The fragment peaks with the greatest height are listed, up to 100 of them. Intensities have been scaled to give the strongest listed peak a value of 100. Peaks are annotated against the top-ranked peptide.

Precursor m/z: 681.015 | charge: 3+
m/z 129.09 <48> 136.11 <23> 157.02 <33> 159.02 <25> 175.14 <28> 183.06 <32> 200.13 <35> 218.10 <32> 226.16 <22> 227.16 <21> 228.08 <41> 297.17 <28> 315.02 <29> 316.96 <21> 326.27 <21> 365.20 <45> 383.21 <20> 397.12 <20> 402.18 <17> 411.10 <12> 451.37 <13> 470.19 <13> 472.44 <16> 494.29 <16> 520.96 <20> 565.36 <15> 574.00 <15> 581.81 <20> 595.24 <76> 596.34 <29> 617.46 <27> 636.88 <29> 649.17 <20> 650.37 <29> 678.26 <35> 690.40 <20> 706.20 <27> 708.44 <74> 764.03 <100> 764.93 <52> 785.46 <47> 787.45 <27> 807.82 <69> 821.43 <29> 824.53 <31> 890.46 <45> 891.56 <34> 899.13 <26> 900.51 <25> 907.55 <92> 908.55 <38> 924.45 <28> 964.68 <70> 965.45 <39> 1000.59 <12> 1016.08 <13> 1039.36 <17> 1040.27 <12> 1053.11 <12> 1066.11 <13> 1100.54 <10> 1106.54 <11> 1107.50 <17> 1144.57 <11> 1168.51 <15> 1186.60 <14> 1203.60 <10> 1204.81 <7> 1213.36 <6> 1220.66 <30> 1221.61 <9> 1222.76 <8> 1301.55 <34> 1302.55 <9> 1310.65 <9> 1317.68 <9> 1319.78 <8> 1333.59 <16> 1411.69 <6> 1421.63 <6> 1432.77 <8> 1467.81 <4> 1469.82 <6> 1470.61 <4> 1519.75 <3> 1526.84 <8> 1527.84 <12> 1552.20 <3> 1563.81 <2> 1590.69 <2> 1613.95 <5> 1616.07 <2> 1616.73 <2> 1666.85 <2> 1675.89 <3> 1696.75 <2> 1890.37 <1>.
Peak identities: 218.10: y2 +AK, 365.20: y3 +F, 183.06: y3^2+, 494.29: y4 +E, 595.24: y5 +T, 708.44: y6 +I, 821.43: y7 +I, 924.45: y8 +C, 1039.36: y9 +D, 1186.60: y10 +F, 1301.55: y11 +D, 1526.84: y13 +PK, 764.03: y13^2+, 807.82: y14^2+ +S, 907.55: y16^2+ +SL, 964.68: y17^2+ +N, 228.08: b2 +IN, 315.02: b3 +S, 1220.66: b11, 1333.59: b12 +I, 129.09: y1-18, 690.40: y6-18, 1168.51: y10-18, 1411.69: y12-18, 297.17: b3-18, 1519.75: a14, 200.13: a2 or y2-18, 411.10: b4-17 or y7^2+, 596.34: y5 13C, 1040.27: y9 13C, 1221.61: b11 13C, 1302.55: y11 13C
Possible sequences:
* INSLSPKDFDCIITEFAK, secure, 99%
PTMs: none | Share of listed intensity explained: 49% | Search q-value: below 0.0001 | Source protein: Leucine-rich glioma-inactivated protein 1 (Lgi1, Q9JIA1) | Order not shown by the fragments: P6-K7, A17-K18

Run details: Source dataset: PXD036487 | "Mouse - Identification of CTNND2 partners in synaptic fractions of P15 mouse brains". Sample origin: Mus musculus. Sample details: strain: Swiss; material: brain synaptic membrane fraction; time: postnatal day 15. The proteins underwent trypsin digestion. Setup: Orbitrap Fusion, HCD. The fragment scans are low resolution (about ±0.5 m/z).